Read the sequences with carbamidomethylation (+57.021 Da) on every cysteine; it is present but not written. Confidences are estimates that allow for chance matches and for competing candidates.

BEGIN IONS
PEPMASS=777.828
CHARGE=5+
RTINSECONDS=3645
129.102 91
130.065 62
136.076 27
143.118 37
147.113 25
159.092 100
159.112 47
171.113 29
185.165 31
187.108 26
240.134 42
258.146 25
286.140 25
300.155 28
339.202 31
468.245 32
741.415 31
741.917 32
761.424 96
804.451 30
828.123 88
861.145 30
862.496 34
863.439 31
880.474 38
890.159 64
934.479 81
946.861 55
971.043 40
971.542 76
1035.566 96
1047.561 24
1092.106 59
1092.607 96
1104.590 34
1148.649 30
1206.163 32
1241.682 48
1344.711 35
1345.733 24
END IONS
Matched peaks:
y1	147.113
y7	761.424
y13++	741.415
y17++	971.043
y18++	1035.566
y19++	1092.106
y20++	1148.649
y21++	1206.163
y21+++	804.451
y22++	1241.682
y22+++	828.123
y23+++	861.145
y24+++	890.159
y26+++	946.861
b7	863.439
b8	934.479
b9	1047.561
b10	1104.590
y1-H2O	129.102
y8-H2O	880.474
internal-IG-CO	143.118
internal-SV-CO	159.112
internal-IG	171.113
internal-SV	187.108
internal-GLS-H2O	240.134
internal-GLS	258.146
internal-VAD	286.140
internal-ADL	300.155
immonium Y	136.076
immonium W	159.092
y13++ 13C	741.917
y17++ 13C	971.542
y19++ 13C	1092.607
Best candidate: LKGYTNWAIGLSVADLIESMLKNLSRIHPVSTMVK
Assignment confidence: probable, 90%
Modifications: none | Monoisotopic mass: 3884.1056 Da | Explained intensity: 87% | Bond coverage: 15 of 34 | Protein: L-lactate dehydrogenase B chain (LDHB, P07195) | Location: 245-279 | Protein's organism: Homo sapiens | Measured neutral mass: 3884.104 Da

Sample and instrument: Derived from Homo sapiens. Protease for the digest: trypsin. The peptide ions were fragmented by HCD.